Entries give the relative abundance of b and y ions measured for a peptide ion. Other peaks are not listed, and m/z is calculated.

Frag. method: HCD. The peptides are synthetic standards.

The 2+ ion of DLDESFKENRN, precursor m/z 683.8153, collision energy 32
<peaks>
1138.512   43 <y9+>
1078.469   1 <b9+>
1023.485   31 <y8+>
964.426   9 <b8+>
894.443   78 <y7+>
835.383   1 <b7+>
807.411   61 <y6+>
707.288   3 <b6+>
660.342   86 <y5+>
626.302   50 <y10++>
617.789   31 <b10++>
569.760   97 <y9++>
560.220   15 <b5+>
532.247   91 <y4+>
512.246   67 <y8++>
473.188   24 <b4+>
447.725   40 <y7++>
404.209   21 <y6++>
403.205   73 <y3+>
344.145   100 <b3+>
330.675   9 <y5++>
289.162   16 <y2+>
229.118   92 <b2+>
133.061   5 <y1+>
</peaks>

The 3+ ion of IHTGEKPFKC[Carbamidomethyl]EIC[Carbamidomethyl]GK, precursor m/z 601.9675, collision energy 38
<peaks>
1138.538   46 <y9+>
1041.486   10 <y8+>
894.417   21 <y7+>
777.376   26 <y13++>
766.322   34 <y6+>
726.852   7 <y12++>
664.327   3 <b11++>
633.820   8 <y10++>
606.292   12 <y5+>
569.773   15 <y9++>
521.246   4 <y8++>
477.249   18 <y4+>
447.712   5 <y7++>
364.165   59 <y3+>
352.198   7 <b3+>
251.150   100 <b2+>
204.134   34 <y2+>
147.113   24 <y1+>
</peaks>

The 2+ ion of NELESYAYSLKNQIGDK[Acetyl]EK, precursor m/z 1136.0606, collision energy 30
<peaks>
1914.944   15 <y16+>
1785.902   16 <y15+>
1698.870   25 <y14+>
1653.812   13 <b14+>
1540.728   7 <b13+>
1535.806   60 <y13+>
1464.769   73 <y12+>
1412.669   7 <b12+>
1301.706   92 <y11+>
1214.674   44 <y10+>
1101.590   68 <y9+>
1079.039   13 <y18++>
1063.008   4 <b18++>
1057.447   4 <b9+>
1014.518   61 <y17++>
973.495   73 <y8+>
970.415   7 <b8+>
957.976   31 <y16++>
893.455   55 <y15++>
859.452   18 <y7+>
849.938   22 <y14++>
807.352   30 <b7+>
768.407   7 <y13++>
736.315   15 <b6+>
732.888   6 <y12++>
731.393   37 <y6+>
651.357   5 <y11++>
618.309   100 <y5+>
573.251   21 <b5+>
561.288   19 <y4+>
486.219   39 <b4+>
446.261   55 <y3+>
357.177   77 <b3+>
276.155   18 <y2+>
244.093   92 <b2+>
147.113   6 <y1+>
</peaks>